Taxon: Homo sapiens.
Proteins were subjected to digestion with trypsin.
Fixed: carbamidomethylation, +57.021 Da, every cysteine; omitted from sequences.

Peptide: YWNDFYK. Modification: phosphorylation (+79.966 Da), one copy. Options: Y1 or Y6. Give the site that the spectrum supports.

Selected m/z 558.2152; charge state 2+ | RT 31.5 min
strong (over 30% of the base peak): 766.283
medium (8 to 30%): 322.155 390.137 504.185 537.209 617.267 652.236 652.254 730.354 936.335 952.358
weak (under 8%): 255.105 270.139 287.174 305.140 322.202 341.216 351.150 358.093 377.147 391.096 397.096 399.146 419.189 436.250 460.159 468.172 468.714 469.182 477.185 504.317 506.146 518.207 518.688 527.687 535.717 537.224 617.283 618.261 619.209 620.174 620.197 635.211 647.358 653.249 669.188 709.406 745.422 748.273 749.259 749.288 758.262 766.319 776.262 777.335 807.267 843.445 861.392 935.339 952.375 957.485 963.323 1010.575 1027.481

Site = Y6; peptide = YWNDFY(ph)K. Evidence: y3 at 537.209, y5 at 766.283 and y6 at 952.358. Fits Y6. Does not fit Y1.

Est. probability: 0.99
Ion assignments:
- 537.209: y3
- 652.236: y4
- 766.283: y5
- 952.358: y6
- 635.211: y4-NH3
- 748.273: y5-H2O
- 749.259: y5-NH3
- 935.339: y6-NH3
- 468.172: y6-NH3(2+)
- 322.155: a2
- 377.147: int. NDF
- 620.174: int. NDFY(ph)